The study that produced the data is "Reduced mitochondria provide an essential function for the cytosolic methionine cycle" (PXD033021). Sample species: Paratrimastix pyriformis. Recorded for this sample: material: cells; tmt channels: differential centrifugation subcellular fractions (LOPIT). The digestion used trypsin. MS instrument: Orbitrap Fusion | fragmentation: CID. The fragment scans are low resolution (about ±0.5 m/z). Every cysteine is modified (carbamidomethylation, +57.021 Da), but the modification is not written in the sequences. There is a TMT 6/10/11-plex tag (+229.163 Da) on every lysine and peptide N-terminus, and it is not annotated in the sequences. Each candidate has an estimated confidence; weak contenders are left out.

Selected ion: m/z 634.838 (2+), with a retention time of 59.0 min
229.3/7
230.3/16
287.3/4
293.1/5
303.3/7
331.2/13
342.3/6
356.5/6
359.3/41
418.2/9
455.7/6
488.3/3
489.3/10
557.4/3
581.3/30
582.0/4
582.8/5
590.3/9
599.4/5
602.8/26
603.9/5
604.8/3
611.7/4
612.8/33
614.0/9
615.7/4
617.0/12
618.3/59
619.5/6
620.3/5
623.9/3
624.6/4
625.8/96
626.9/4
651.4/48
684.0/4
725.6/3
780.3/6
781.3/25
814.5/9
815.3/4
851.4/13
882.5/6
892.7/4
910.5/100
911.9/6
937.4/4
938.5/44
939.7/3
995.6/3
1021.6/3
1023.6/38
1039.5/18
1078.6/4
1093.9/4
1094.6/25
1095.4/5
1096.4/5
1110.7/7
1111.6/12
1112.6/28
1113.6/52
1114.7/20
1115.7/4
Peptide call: TSAEYEIAR
Estimated probability: 99%
Modified residues: only the fixed ones; Calculated mass: 1267.6611 Da; Share of listed intensity explained: 57%; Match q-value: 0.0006; Termini: one end was not made by the enzyme; Stretches of unproven order: none
Explained peaks: 303.3 is a(1); 331.2 is b(1); 359.3 is y(3); 418.2 is b(2); 488.3 is y(4); 489.3 is b(3); 618.3 is b(4); 619.5 is b(4) 13C; 625.8 is precursor-H2O++; 651.4 is y(5); 780.3 is y(6); 781.3 is b(5); 851.4 is y(7); 882.5 is a(6); 910.5 is b(6); 938.5 is y(8); 1023.6 is b(7); 1094.6 is b(8); 1095.4 is b(8) 13C